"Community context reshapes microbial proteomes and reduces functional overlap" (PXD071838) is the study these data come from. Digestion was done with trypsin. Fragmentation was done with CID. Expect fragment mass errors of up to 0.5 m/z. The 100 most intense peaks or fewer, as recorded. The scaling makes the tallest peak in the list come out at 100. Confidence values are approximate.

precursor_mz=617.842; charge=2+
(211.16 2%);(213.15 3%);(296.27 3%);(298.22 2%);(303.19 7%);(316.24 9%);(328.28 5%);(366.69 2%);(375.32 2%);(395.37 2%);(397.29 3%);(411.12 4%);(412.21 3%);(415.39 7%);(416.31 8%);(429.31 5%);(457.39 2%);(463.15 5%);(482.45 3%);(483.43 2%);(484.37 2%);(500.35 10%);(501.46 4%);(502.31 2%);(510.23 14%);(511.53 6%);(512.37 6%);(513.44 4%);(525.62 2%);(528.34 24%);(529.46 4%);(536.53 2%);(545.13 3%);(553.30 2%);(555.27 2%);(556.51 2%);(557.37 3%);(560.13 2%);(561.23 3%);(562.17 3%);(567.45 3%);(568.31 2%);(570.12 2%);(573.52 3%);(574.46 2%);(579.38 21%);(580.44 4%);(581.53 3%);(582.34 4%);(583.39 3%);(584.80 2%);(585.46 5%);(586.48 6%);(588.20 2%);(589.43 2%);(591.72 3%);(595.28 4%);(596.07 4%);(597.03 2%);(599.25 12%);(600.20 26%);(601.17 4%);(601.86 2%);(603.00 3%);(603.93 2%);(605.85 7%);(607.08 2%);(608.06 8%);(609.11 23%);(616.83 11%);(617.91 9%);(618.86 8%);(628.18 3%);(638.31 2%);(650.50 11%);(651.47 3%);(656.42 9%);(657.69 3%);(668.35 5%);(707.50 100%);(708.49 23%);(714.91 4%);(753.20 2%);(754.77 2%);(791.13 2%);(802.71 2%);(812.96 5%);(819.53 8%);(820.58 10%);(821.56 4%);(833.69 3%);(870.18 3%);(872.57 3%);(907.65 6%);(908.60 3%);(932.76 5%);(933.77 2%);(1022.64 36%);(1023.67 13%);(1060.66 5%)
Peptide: IVDSLGAYIQR (0.99)
Modifications: none
Explained intensity: 53%
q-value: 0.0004
Taxon: Butyrivibrio fibrisolvens
Order not fixed by the main ion series: I1-V2
Peak assignments: {"303.19": "y2", "328.28": "b3", "397.29": "b4-H2O", "415.39": "b4", "416.31": "y3", "528.34": "b5", "529.46": "b5 isotope", "567.45": "b6-H2O", "579.38": "y4", "580.44": "y4 isotope", "585.46": "b6", "609.11": "prec-H2O 2+", "650.50": "y5", "651.47": "y5 isotope", "656.42": "b7", "707.50": "y6", "708.49": "y6 isotope", "819.53": "b8", "820.58": "y7", "821.56": "y7 isotope", "907.65": "y8", "908.60": "y8 isotope", "1022.64": "y9", "1023.67": "y9 isotope", "1060.66": "b10"}